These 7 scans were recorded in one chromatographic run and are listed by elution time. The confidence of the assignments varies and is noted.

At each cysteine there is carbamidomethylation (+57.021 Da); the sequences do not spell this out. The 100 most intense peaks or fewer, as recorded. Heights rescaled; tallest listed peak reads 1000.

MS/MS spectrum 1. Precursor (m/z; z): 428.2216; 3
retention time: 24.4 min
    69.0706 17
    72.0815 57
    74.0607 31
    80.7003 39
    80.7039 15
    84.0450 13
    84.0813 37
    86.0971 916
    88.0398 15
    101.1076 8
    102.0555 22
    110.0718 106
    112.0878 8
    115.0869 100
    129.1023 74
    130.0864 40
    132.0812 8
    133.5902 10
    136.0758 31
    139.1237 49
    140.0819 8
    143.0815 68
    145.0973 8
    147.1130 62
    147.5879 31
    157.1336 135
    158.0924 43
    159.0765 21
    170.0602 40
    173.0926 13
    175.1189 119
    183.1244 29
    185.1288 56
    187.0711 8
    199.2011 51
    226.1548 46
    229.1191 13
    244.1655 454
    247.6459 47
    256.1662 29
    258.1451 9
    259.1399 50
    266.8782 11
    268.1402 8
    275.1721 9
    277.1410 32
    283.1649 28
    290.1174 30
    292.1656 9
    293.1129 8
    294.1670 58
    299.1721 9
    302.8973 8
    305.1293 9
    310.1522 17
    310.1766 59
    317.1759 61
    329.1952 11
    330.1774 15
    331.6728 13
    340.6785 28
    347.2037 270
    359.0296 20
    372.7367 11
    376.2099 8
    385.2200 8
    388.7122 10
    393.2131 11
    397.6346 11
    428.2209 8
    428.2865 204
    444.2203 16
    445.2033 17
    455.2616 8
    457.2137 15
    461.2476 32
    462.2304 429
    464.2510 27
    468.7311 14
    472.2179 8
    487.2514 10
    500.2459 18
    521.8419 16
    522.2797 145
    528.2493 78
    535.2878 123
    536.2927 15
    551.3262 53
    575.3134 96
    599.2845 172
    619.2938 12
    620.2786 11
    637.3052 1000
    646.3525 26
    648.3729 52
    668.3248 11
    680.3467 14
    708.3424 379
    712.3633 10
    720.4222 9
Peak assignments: immonium V = 72.0815 | immonium T = 74.0607 | immonium E-H2O = 84.0450 | immonium L/I = 86.0971 | immonium D = 88.0398 | immonium E = 102.0555 | immonium H = 110.0718 | immonium R-NH3 = 112.0878 | int(AT-CO) = 145.0973 | b2²⁺ = 147.5879 | int(AL-CO) = 157.1336 | y1-NH3 = 158.0924 | int(DA-CO) = 159.0765 | int(AT) = 173.0926 | y1 = 175.1189 | int(AL) = 185.1288 | int(DA) = 187.0711 | int(VE) = 229.1191 | y2-NH3 = 259.1399 | b2-NH3 = 277.1410 | b2 = 294.1670 | b5-H2O²⁺ = 310.1522 | y3-H2O = 329.1952 | y3-NH3 = 330.1774 | y3 = 347.2037 | b3-NH3 = 376.2099 | int(RVE) = 385.2200 | prec³⁺ = 428.2209 | y4-H2O = 444.2203 | y4-NH3 = 445.2033 | y4 = 462.2304 | b8²⁺ = 468.7311 | int(RVED) = 500.2459 | b4 = 522.2797 | y5 = 575.3134 | b5-H2O = 619.2938 | b5-NH3 = 620.2786 | b5 = 637.3052 | y6 = 646.3525 | a6 = 680.3467 | b6 = 708.3424
Best match: HRVEDALN[Deamidated]ATR (confidence 99%)
Monoisotopic mass: 1281.6426 Da
Mass error: +0.3 ppm
Neutral mass: 1281.643 Da

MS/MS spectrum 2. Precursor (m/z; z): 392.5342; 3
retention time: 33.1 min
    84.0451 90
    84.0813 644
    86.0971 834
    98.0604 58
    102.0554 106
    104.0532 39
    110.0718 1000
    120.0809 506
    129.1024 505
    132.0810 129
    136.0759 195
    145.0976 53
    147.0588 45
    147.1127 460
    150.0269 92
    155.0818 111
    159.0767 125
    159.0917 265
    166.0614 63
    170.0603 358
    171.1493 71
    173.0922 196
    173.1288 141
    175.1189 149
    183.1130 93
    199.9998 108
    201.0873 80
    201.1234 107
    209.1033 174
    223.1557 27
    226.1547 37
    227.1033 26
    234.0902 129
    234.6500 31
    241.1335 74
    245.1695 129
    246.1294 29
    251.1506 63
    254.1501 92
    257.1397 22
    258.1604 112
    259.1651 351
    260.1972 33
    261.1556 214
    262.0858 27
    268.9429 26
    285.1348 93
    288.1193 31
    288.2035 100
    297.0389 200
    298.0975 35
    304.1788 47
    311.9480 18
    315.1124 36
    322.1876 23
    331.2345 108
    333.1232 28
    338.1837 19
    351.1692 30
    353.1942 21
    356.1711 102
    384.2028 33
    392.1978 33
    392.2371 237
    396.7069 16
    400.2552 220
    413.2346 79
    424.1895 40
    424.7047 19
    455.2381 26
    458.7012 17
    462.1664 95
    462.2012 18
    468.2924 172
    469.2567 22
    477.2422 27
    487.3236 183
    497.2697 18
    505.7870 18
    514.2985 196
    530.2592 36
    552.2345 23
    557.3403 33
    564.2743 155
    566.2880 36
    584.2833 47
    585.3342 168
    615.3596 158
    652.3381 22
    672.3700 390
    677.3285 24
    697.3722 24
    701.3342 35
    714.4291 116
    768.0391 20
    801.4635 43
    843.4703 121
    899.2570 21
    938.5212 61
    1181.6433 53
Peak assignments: immonium E-H2O = 84.0451 | immonium K-NH3 = 84.0813 | immonium L/I = 86.0971 | immonium E = 102.0554 | immonium M = 104.0532 | immonium H = 110.0718 | immonium F = 120.0809 | y1-H2O = 129.1024 | a1 = 147.0588 | y1 = 147.1127 | a2 = 234.0902 | y4²⁺ = 234.6500 | y2 = 260.1972 | b2 = 262.0858 | int(SAE) = 288.1193 | b3-H2O = 315.1124 | int(HAL) = 322.1876 | y3 = 331.2345 | b3 = 333.1232 | int(FHA) = 356.1711 | int(VFH) = 384.2028 | y7-H2O²⁺ = 413.2346 | int(VFHA) = 455.2381 | b8²⁺ = 458.7012 | b4 = 462.1664 | y4 = 468.2924 | int(FHAL) = 469.2567 | y5 = 615.3596 | y6 = 714.4291 | y7 = 843.4703
Best match: [Carbamyl]-MSAEVFHALK (confidence 80%)
Neutral mass: 1174.581 Da

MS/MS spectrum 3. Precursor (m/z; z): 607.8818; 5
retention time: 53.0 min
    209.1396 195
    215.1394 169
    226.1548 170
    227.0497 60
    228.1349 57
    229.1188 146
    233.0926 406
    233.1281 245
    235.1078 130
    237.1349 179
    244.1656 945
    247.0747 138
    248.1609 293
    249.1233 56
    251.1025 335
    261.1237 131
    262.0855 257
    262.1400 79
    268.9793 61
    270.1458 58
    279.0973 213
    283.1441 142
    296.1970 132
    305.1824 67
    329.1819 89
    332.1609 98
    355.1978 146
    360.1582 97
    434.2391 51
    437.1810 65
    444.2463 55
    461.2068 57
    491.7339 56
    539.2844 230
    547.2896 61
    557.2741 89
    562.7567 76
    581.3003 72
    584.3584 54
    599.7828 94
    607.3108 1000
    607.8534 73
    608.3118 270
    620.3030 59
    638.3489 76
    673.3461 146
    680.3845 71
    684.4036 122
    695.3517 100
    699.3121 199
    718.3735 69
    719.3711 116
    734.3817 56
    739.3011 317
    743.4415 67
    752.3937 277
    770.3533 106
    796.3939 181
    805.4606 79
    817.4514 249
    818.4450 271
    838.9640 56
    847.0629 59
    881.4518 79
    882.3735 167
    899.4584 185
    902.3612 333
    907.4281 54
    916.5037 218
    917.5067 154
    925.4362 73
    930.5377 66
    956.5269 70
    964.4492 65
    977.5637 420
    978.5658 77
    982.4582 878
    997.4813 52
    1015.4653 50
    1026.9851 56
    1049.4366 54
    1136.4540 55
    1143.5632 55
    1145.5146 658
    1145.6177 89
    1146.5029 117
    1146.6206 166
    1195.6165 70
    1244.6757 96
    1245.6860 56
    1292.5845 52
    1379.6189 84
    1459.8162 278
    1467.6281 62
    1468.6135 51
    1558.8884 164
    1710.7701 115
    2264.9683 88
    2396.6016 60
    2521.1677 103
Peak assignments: none made
Best match: unassigned
Neutral mass: 3034.373 Da

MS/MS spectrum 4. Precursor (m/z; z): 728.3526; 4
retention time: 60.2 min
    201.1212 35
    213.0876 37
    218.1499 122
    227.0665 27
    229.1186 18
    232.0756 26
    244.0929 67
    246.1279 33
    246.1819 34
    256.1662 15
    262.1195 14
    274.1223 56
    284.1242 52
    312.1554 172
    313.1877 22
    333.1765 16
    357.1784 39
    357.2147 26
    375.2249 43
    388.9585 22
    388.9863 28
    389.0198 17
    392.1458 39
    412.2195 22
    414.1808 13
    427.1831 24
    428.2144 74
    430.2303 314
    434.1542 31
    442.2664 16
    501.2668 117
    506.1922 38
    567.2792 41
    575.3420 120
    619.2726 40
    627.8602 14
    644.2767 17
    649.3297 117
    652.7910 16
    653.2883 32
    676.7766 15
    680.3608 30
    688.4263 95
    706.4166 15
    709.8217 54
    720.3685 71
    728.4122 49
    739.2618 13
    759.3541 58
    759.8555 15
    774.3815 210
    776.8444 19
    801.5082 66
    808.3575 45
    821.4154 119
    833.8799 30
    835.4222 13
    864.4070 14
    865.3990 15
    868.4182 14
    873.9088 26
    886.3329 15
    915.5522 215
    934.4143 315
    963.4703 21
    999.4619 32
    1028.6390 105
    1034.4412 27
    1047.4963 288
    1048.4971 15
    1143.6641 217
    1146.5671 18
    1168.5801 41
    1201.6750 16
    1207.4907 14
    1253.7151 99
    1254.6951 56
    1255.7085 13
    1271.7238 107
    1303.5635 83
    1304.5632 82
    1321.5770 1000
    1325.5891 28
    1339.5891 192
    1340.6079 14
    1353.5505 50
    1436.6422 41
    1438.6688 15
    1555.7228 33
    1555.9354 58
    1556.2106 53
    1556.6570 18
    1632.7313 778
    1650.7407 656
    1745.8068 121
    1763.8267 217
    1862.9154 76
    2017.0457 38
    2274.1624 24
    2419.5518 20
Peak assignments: y2-NH3 = 201.1212 | int(DP) = 213.0876 | y2 = 218.1499 | int(DI) = 229.1186 | int(CA) = 232.0756 | int(EN) = 244.0929 | int(LC-CO) = 246.1279 | int(FN) = 262.1195 | int(LC) = 274.1223 | int(APD) = 284.1242 | int(DPV) = 312.1554 | y3 = 333.1765 | y4-H2O = 412.2195 | int(DPVD) = 427.1831 | y4 = 430.2303 | int(CIC) = 434.1542 | y5 = 501.2668 | y6-NH3 = 644.2767 | b12-H2O²⁺ = 709.8217 | b13-H2O²⁺ = 759.3541 | b13-H2O²⁺ 13C = 759.8555 | y7 = 774.3815 | b15-NH3²⁺ = 873.9088 | y8 = 934.4143 | b8-H2O = 963.4703 | y9 = 1047.4963 | y9 13C = 1048.4971 | y10 = 1146.5671 | b11-H2O = 1321.5770 | b11 = 1339.5891 | b12 = 1436.6422 | b14-H2O = 1632.7313 | b14 = 1650.7407 | b15-H2O = 1745.8068 | b15 = 1763.8267
Best match: EPVKFNHEENDPVDIVLCICAPDAK selected as M+1 (confidence 90%)
Monoisotopic mass: 2908.3735 Da
Neutral mass: 2909.381 Da (M+1 peak)

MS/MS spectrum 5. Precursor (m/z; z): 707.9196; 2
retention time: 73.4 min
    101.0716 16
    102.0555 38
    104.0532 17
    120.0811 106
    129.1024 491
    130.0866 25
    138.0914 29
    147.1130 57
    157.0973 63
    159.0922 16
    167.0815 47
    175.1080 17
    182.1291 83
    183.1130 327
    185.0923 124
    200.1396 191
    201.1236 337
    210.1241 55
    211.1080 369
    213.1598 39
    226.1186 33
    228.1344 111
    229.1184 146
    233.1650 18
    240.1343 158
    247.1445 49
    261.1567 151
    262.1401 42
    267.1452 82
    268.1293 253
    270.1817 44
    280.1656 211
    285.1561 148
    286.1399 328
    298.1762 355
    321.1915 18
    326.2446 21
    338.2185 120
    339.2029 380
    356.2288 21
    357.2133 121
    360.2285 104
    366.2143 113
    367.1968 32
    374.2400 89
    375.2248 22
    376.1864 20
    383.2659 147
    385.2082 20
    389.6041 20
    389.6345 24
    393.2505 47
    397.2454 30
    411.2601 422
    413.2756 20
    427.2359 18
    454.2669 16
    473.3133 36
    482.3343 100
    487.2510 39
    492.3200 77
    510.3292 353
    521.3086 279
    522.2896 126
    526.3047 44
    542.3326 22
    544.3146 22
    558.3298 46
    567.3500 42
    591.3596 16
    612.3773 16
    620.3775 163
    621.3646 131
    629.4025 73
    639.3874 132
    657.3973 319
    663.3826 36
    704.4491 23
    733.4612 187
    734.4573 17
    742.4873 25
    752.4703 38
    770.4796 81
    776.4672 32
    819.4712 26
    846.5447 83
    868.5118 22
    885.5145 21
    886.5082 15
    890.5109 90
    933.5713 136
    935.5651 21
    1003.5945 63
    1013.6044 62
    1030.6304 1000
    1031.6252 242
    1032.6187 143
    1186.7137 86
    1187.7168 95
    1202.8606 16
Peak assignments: a1 = 101.0716 | immonium F = 120.0811 | y1-H2O = 129.1024 | y1-NH3 = 130.0866 | y1 = 147.1130 | a2 = 200.1396 | b2-H2O = 210.1241 | b2-NH3 = 211.1080 | b2 = 228.1344 | y2 = 261.1567 | b3-H2O = 267.1452 | b3-NH3 = 268.1293 | int(PSI-H2O) = 280.1656 | b3 = 285.1561 | int(PSI) = 298.1762 | int(IIV) = 326.2446 | y3-H2O = 356.2288 | y3-NH3 = 357.2133 | int(IVF) = 360.2285 | b4-H2O = 366.2143 | b4-NH3 = 367.1968 | y3 = 374.2400 | int(VPSI) = 397.2454 | int(PSII) = 411.2601 | int(SIIV) = 413.2756 | int(IIVF) = 473.3133 | int(PSIIV) = 510.3292 | y4 = 521.3086 | y5 = 620.3775 | int(PSIIVF) = 657.3973 | b7-H2O = 663.3826 | y6 = 733.4612 | b8-H2O = 776.4672 | y7 = 846.5447 | y8 = 933.5713 | y9-NH3 = 1013.6044 | y9 = 1030.6304 | y9 13C = 1031.6252 | y11 = 1186.7137 | y11 13C = 1187.7168
Best match: QVGVPSIIVFLNK selected as M+1 (confidence 85%)
Monoisotopic mass: 1412.8391 Da
Neutral mass: 1413.825 Da (M+1 peak)

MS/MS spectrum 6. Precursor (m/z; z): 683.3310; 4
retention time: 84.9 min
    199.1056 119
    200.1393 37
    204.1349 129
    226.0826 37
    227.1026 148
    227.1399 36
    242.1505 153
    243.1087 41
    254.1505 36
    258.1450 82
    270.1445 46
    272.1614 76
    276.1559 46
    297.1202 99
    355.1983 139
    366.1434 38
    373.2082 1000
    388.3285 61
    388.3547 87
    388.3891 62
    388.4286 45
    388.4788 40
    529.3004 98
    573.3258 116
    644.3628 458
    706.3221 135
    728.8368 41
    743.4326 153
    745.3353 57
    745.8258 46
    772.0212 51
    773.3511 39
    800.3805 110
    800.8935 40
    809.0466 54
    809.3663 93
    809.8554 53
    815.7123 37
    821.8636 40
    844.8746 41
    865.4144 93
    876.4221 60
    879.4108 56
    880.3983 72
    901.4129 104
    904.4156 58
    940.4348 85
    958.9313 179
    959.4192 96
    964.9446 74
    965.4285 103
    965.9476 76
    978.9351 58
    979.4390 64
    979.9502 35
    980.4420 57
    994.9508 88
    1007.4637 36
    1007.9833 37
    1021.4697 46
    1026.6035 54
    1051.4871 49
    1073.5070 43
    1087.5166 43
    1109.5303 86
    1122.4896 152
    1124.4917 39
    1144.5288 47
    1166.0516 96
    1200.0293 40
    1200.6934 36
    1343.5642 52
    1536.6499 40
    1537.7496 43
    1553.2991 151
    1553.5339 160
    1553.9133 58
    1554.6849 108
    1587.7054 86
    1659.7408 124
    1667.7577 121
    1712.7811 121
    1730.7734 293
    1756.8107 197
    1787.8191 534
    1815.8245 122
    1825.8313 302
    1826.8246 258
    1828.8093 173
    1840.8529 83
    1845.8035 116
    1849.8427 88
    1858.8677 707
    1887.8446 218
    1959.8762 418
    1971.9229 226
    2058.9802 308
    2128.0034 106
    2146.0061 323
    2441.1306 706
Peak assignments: int(PE) = 227.1026 | int(LQ) = 242.1505 | int(QN) = 243.1087 | b3-H2O = 254.1505 | y2-H2O = 258.1450 | b3 = 272.1614 | y2 = 276.1559 | y3-H2O = 355.1983 | y3 = 373.2082 | y5 = 573.3258 | y6 = 644.3628 | y13²⁺ = 728.8368 | y7 = 743.4326 | y19-NH3²⁺ = 1021.4697 | y20²⁺ = 1073.5070 | y22²⁺ = 1166.0516 | y14 = 1587.7054 | b17 = 1756.8107 | y16 = 1787.8191 | y17-H2O = 1840.8529 | y17 = 1858.8677 | y19 = 2058.9802 | y20-H2O = 2128.0034 | y20 = 2146.0061 | y23-H2O = 2441.1306
Best match: SALQNASSIASLMLTTECAVASIPEK with a calcium ion in place of two protons (+37.947 Da); the site is not settled (confidence 90%)
Neutral mass: 2729.295 Da

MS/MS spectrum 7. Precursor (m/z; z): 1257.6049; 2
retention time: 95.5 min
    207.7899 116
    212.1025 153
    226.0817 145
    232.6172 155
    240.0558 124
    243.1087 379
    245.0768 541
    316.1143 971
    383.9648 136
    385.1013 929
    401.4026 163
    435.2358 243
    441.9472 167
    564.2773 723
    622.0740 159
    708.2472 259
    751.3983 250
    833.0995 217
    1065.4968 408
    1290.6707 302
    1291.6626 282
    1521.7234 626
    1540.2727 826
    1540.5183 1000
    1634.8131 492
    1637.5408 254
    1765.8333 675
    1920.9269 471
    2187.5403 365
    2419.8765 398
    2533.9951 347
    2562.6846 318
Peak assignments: b2 = 245.0768 | b3 = 316.1143 | y3 = 435.2358 | y4 = 564.2773 | y9 = 1065.4968 | y13 = 1521.7234 | y15 = 1765.8333
Best match: DEAYIGVMIDDLITQ[Deamidated]GVDEPYR selected as M+1 (confidence 75%); alternatively DEAYIGVMIDDLITQGVDEPYR selected as M+2 (confidence 15%)
The extra dalton could be deamidation or an isotope peak.
Neutral mass: 2513.195 Da (M+1 peak)

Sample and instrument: Sample conditions: organism: Treponema phagedenis; material: cell pellet. Digested with trypsin. The instrument used was Q Exactive.